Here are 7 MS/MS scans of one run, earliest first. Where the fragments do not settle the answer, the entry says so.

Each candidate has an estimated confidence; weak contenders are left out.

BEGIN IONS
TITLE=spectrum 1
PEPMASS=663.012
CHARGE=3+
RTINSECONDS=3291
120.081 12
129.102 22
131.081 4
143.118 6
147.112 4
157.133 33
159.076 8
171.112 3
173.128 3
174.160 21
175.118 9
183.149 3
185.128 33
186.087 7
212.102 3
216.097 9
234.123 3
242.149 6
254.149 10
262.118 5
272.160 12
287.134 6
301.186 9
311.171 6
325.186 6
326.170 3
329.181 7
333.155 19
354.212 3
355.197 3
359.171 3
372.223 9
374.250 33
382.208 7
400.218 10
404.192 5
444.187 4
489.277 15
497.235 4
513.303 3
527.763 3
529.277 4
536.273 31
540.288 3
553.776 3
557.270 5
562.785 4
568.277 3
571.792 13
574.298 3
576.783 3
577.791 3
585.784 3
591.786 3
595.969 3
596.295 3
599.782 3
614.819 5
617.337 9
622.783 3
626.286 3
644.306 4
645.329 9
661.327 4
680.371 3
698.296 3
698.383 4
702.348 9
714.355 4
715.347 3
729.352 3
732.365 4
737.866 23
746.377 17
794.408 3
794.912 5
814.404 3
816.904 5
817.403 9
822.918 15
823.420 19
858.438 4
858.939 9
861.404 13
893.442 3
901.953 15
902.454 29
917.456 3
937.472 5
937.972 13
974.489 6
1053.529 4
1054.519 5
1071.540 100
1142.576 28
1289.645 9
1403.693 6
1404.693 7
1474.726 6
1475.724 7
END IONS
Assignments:
m/z 175.118: y1 +R
m/z 374.250: y3 +AK
m/z 489.277: y4 +N[Deamidated]
m/z 617.337: y5 +Q
m/z 746.377: y6 +E
m/z 861.404: y7 +D
m/z 974.489: y8 +L
m/z 1071.540: y9 +P
m/z 536.273: y9^2+
m/z 1142.576: y10 +A
m/z 571.792: y10^2+
m/z 1289.645: y11 +F
m/z 645.329: y11^2+
m/z 1403.693: y12 +N
m/z 702.348: y12^2+
m/z 1474.726: y13 +A
m/z 737.866: y13^2+
m/z 794.408: y14^2+ +I
m/z 822.918: y15^2+ +G
m/z 858.438: y16^2+ +A
m/z 901.953: y17^2+ +S
m/z 937.472: y18^2+ +A
m/z 185.128: b2 +IA
m/z 272.160: b3 +S
m/z 400.218: b5 +AG
m/z 513.303: b6 +I
m/z 698.383: b8 +AN
m/z 729.352: y6-NH3
m/z 1053.529: y9-H2O
m/z 1054.519: y9-NH3
m/z 527.763: y9-NH3^2+
m/z 562.785: y10-H2O^2+
m/z 814.404: y15-NH3^2+
m/z 893.442: y17-NH3^2+
m/z 254.149: b3-H2O
m/z 325.186: b4-H2O
m/z 382.208: b5-H2O
m/z 680.371: b8-H2O
m/z 157.133: a2
m/z 372.223: a5
m/z 131.081: internal AS-CO
m/z 143.118: internal GI-CO
m/z 159.076: internal AS
m/z 171.112: internal GI
m/z 186.087: internal AN
m/z 216.097: internal SAG
m/z 234.123: internal NF-CO
m/z 242.149: internal AGI
m/z 262.118: internal NF
m/z 287.134: internal ASAG
m/z 326.170: internal PLD
m/z 329.181: internal SAGI
m/z 333.155: internal ANF
m/z 404.192: internal ANFA
m/z 698.296: internal PLDEQN[Deamidated]
m/z 120.081: Imm-F
m/z 794.912: y14^2+ iso1
m/z 823.420: y15^2+ iso1
m/z 858.939: y16^2+ iso1
m/z 902.454: y17^2+ iso1
m/z 1404.693: y12 iso1
m/z 1475.724: y13 iso1
Leading candidate: IASAGIANFAPLDEQN[Deamidated]AKR
Probability correct: 99%
Not ruled out: -
Matched intensity: 79%
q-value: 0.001

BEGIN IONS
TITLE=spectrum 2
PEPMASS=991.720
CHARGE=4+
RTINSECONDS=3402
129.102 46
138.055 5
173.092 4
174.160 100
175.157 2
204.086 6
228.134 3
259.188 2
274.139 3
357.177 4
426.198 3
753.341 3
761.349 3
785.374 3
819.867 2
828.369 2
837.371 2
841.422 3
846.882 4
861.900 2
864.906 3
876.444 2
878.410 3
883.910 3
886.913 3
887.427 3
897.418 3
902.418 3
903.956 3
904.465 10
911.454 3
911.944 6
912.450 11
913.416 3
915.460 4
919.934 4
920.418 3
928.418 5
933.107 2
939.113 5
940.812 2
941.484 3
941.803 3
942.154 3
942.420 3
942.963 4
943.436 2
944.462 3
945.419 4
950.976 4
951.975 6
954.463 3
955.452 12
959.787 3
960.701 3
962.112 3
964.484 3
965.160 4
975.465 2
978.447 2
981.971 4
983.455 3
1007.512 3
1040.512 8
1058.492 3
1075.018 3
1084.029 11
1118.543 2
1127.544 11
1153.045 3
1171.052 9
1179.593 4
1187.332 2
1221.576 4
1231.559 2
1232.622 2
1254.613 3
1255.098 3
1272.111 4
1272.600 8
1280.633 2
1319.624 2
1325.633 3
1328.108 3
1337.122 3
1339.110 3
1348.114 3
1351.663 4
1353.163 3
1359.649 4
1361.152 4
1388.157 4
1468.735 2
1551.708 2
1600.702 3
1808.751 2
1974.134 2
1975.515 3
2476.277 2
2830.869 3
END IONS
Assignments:
m/z 1007.512: y9
m/z 1179.593: y11 +TA
m/z 1280.633: y12 +T
m/z 1351.663: y13 +A
m/z 955.452: y18^2+
m/z 1040.512: y20^2+ +VA
m/z 1084.029: y21^2+ +S
m/z 1127.544: y22^2+ +S
m/z 1171.052: y23^2+ +S
m/z 1221.576: y24^2+ +T
m/z 1272.111: y25^2+ +T
m/z 173.092: b2 +TA
m/z 274.139: b3 +T
m/z 129.102: y1-H2O
m/z 981.971: y19-H2O^2+
m/z 1075.018: y21-H2O^2+
m/z 1118.543: y22-H2O^2+
m/z 1328.108: y26-NH3^2+
m/z 357.177: b4-H2O
m/z 945.419: b10-H2O
m/z 1058.492: b11-H2O
Leading candidate: TATTSADTDVLNTETTSSSVANDLTDATTASQTRTETGK via the M+1 peak
Probability correct: 90%
Not ruled out: -
Matched intensity: 29%
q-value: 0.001

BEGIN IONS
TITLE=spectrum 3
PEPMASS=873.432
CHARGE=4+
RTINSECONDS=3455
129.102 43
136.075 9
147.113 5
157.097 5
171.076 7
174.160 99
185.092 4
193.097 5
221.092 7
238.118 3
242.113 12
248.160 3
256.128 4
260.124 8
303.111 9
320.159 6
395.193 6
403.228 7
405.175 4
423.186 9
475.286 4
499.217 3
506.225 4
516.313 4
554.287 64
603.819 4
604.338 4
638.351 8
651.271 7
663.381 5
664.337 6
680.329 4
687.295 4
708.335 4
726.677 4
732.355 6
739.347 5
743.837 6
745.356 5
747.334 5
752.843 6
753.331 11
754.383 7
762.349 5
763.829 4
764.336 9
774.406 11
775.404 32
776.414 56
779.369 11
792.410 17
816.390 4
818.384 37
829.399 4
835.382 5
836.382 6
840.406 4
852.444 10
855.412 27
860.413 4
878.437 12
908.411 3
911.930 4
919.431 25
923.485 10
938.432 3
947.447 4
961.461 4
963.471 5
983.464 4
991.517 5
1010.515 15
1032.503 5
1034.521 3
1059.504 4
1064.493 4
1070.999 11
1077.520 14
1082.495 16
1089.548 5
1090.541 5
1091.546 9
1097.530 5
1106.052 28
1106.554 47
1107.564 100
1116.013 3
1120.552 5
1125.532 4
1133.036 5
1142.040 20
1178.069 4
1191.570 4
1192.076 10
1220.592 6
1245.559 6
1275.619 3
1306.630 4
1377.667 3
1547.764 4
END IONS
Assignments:
m/z 147.113: y1 +K
m/z 248.160: y2 +T
m/z 475.286: y4 +NL
m/z 638.351: y5 +Y
m/z 852.444: y7 +VD
m/z 923.485: y8 +A
m/z 1010.515: y9 +S
m/z 1107.564: y10 +P
m/z 554.287: y10^2+
m/z 603.819: y11^2+ +V
m/z 221.092: b2 +GY
m/z 320.159: b3 +V
m/z 835.382: b8
m/z 963.471: b9 +K
m/z 1077.520: b10 +N
m/z 1275.619: b12 +PT
m/z 1070.999: b20^2+
m/z 1142.040: b22^2+ +AA
m/z 1191.570: b23^2+ +V
m/z 129.102: y1-H2O
m/z 1089.548: y10-H2O
m/z 1090.541: y10-NH3
m/z 1547.764: y15-NH3
m/z 1059.504: b10-H2O
m/z 680.329: b13-NH3^2+
m/z 708.335: b14-H2O^2+
m/z 1133.036: b22-H2O^2+
m/z 193.097: a2
m/z 238.118: internal PSA-H2O
m/z 242.113: internal TTG-H2O
m/z 256.128: internal PSA
m/z 260.124: internal TTG
m/z 506.225: internal DYNL
m/z 136.075: Imm-Y
m/z 836.382: b8 iso1
m/z 1091.546: y10-NH3 iso1
m/z 1192.076: b23^2+ iso1
Leading candidate: GYVSEDLAKNPTTGKDFTTDAAVPSAVDYNLTK via the M+2 peak
Probability correct: 99%
Not ruled out: -
Matched intensity: 40%
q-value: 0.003

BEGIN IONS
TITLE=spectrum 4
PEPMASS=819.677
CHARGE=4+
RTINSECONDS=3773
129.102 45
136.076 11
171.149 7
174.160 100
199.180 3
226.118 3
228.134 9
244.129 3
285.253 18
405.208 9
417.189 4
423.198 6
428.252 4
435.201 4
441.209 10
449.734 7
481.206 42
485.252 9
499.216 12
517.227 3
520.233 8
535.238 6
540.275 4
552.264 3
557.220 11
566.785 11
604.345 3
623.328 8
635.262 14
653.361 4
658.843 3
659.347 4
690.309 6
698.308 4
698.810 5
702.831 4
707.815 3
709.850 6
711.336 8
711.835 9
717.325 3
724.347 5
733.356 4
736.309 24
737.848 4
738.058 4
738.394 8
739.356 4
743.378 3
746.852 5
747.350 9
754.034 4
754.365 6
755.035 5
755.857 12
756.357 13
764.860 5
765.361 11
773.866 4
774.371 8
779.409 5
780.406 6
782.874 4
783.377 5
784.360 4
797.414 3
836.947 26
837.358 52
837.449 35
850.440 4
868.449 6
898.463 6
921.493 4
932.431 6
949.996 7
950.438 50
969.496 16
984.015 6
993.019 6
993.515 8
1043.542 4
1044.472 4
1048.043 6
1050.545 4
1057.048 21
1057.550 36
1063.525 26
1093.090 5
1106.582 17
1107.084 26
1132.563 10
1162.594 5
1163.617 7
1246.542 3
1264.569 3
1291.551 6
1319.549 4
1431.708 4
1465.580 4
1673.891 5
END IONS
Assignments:
m/z 405.208: y4
m/z 520.233: y5 +D
m/z 635.262: y6 +D
m/z 736.309: y7 +T
m/z 837.358: y8 +T
m/z 950.438: y9 +L
m/z 1063.525: y10 +I
m/z 1162.594: y11 +V
m/z 228.134: b2 +IN
m/z 898.463: b8
m/z 449.734: b8^2+
m/z 969.496: b9 +A
m/z 485.252: b9^2+
m/z 1132.563: b10 +Y
m/z 566.785: b10^2+
m/z 623.328: b11^2+ +L
m/z 658.843: b12^2+ +A
m/z 1431.708: b13 +D
m/z 780.406: b14^2+ +K
m/z 836.947: b15^2+ +I
m/z 993.019: b19^2+
m/z 1057.048: b20^2+ +Q
m/z 1106.582: b21^2+ +V
m/z 738.058: b21^3+
m/z 129.102: y1-H2O
m/z 244.129: y2-NH3
m/z 932.431: y9-H2O
m/z 984.015: b19-H2O^2+
m/z 1048.043: b20-H2O^2+
m/z 226.118: internal PAG
m/z 428.252: internal LADK
m/z 441.209: internal PAGSQ
m/z 540.275: internal PAGSQV
m/z 136.076: Imm-Y
m/z 659.347: b12^2+ iso1
m/z 738.394: b21^3+ iso1
m/z 837.449: b15^2+ iso1
m/z 993.515: b19^2+ iso1
m/z 1057.550: b20^2+ iso1
m/z 1107.084: b21^2+ iso1
Leading candidate: INIKDDAQAYLADKIPAGSQVILTTDDGSNK via the M+1 peak
Probability correct: 99%
Not ruled out: -
Matched intensity: 55%
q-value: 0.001

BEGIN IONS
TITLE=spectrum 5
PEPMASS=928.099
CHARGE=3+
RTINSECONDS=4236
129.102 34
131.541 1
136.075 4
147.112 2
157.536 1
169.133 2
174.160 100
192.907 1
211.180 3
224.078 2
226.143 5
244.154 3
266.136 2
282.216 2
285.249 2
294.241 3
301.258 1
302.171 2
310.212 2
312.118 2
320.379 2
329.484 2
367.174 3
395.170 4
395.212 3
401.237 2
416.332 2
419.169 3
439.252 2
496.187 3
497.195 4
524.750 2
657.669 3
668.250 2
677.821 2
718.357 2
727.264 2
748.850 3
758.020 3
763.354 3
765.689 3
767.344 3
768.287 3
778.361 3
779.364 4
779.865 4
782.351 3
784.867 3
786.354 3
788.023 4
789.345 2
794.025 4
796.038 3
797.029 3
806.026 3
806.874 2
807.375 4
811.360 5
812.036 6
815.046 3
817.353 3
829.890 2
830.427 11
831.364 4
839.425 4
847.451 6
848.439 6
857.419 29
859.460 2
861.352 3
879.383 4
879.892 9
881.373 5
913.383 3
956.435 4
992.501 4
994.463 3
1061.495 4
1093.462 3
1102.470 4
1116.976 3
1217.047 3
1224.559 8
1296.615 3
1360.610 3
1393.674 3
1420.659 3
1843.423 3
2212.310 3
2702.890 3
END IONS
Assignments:
m/z 147.112: y1 +K
m/z 956.435: y8
m/z 1360.610: y12
m/z 1061.495: b9
m/z 1224.559: b10 +Y
m/z 129.102: y1-H2O
m/z 1296.615: y22-NH3^2+
m/z 136.075: Imm-Y
Leading candidate: NGYELVRDNYPVSGM[Oxidation]LFDVDDFAK via the M+2 peak
Probability correct: 60%
Not ruled out: -

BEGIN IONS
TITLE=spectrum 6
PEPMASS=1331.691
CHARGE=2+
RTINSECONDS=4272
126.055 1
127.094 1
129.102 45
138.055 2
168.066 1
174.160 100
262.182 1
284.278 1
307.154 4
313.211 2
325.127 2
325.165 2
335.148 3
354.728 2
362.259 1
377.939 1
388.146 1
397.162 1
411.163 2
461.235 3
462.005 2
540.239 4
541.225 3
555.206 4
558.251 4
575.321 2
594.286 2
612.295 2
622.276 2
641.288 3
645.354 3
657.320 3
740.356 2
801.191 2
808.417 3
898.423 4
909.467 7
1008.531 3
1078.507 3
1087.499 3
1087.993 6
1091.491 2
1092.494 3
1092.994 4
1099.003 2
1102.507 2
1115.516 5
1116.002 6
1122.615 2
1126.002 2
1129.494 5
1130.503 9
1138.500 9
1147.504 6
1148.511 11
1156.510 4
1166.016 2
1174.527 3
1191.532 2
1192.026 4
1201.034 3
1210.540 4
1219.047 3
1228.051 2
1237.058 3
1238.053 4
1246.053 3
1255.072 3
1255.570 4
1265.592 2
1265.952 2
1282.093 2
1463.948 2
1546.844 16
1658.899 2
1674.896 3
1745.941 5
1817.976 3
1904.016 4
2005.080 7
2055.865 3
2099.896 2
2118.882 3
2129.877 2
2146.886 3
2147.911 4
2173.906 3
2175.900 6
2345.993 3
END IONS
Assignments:
m/z 461.235: y4
m/z 645.354: y6 +AI
m/z 808.417: y7 +Y
m/z 909.467: y8 +T
m/z 1008.531: y9 +V
m/z 1546.844: y14
m/z 1674.896: y15 +Q
m/z 1745.941: y16 +A
m/z 1904.016: y18 +SA
m/z 2005.080: y19 +T
m/z 558.251: b6
m/z 657.320: b7 +V
m/z 129.102: y1-H2O
m/z 540.239: b6-H2O
m/z 541.225: b6-NH3
m/z 740.356: b8-H2O
m/z 898.423: b10-H2O
Leading candidate: VTGNDAVTSAAQPTNIIVTYAINAEK via the M+1 peak
Probability correct: 45%
Not ruled out: VTGNDAVTSAAQPTNIIVTYALNAEK via the M+1 peak - 45%
Mass alone cannot separate the I and L versions.

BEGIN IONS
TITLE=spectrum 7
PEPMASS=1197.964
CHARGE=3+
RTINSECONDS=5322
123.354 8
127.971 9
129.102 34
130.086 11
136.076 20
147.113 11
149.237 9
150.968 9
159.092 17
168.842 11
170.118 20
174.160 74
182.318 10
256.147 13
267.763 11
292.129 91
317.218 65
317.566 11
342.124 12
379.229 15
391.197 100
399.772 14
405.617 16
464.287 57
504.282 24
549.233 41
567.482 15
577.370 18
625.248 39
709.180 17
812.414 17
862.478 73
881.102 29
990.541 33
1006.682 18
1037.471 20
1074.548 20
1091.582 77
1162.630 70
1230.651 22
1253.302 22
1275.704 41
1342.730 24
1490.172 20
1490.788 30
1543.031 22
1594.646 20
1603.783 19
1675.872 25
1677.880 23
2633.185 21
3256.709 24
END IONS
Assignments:
m/z 147.113: y1 +K
m/z 317.218: y3 +GI
m/z 464.287: y4 +F
m/z 577.370: y5 +L
m/z 862.478: y8 +GNN
m/z 990.541: y9 +Q
m/z 1091.582: y10 +T
m/z 1162.630: y11 +A
m/z 1275.704: y12 +L
m/z 1490.788: y14 +SQ
m/z 1675.872: y16 +GQ
m/z 292.129: b2 +YQ
m/z 391.197: b3 +V
m/z 504.282: b4 +L
m/z 1342.730: b13
m/z 129.102: y1-H2O
m/z 130.086: y1-NH3
m/z 1074.548: y10-NH3
m/z 136.076: Imm-Y
m/z 159.092: Imm-W
Leading candidate: YQVLPSVTAAQAILESGWGQSQLATQGNNLFGIK via the M+2 peak
Probability correct: 90%
Not ruled out: -
Matched intensity: 57%
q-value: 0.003

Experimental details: Proteins carried in extracellular vesicles of the probiotic Lactiplantibacillus plantarum PCM 2675 were identified by shotgun proteomics. Vesicles were isolated from cells grown on MRS agar, and two biological replicates were analysed; there is no comparison group in this dataset. EVs from cells on MRS agar by differential centrifugation; 20 µg protein in SDS Tris buffer, sonicated, TCA precipitated, Trypsin/Lys-C digested; nanoLC (UltiMate 3000) with Q Exactive HF, data-dependent MS/MS. The sample: organism: Lactiplantibacillus plantarum; strain: PCM 2675; material: extracellular vesicles; medium: MRS agar. Protease: trypsin. What were the spectra measured on? Q Exactive HF.